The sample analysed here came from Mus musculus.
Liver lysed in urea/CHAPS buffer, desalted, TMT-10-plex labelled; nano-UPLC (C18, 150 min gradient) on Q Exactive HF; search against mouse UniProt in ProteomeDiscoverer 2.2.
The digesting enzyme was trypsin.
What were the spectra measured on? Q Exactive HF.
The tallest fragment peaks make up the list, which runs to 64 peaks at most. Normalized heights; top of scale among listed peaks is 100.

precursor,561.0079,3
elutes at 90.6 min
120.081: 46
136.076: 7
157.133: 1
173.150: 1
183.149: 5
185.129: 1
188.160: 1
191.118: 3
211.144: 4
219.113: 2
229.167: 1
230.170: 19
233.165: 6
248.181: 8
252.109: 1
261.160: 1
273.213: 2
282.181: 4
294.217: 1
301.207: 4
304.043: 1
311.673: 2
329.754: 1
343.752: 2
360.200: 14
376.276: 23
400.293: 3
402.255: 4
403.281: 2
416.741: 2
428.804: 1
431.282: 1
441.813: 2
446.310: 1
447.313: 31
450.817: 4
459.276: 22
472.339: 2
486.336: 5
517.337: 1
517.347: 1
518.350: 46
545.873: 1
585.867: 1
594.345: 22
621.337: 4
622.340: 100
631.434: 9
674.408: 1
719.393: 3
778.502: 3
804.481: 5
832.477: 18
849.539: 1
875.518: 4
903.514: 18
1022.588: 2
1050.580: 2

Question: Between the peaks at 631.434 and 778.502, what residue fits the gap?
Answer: Difference 147.068, in line with phenylalanine (F) (residue mass 147.068).

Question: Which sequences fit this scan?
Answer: (tmt)-ATGYPLAFIAAK(tmt)
Match probability: 0.99
Other candidates: none

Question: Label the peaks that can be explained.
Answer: 120.081 is F immonium; 136.076 is Y immonium; 157.133 is internal-LA-CO; 183.149 is internal-PL-CO; 185.129 is internal-LA; 191.118 is internal-AF-CO; 211.144 is internal-PL; 219.113 is internal-AF; 230.170 is whole tag; 233.165 is internal-FI-CO; 261.160 is internal-FI; 273.213 is a1; 282.181 is internal-PLA; 301.207 is b1; 376.276 is y1; 402.255 is b2; 431.282 is a3; 447.313 is y2; 459.276 is b3; 518.350 is y3; 594.345 is a4; 622.340 is b4; 631.434 is y4; 719.393 is b5; 778.502 is y5; 804.481 is a6; 832.477 is b6; 849.539 is y6; 875.518 is a7; 903.514 is b7; 1022.588 is a8; 1050.580 is b8

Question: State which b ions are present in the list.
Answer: b1, b2, b3, b4, b5, b6, b7 and b8.

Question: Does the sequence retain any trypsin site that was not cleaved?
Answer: No.

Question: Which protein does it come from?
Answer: Carbamoyl-phosphate synthase [ammonia], mitochondrial (Cps1, Q8C196), residues 729 to 740.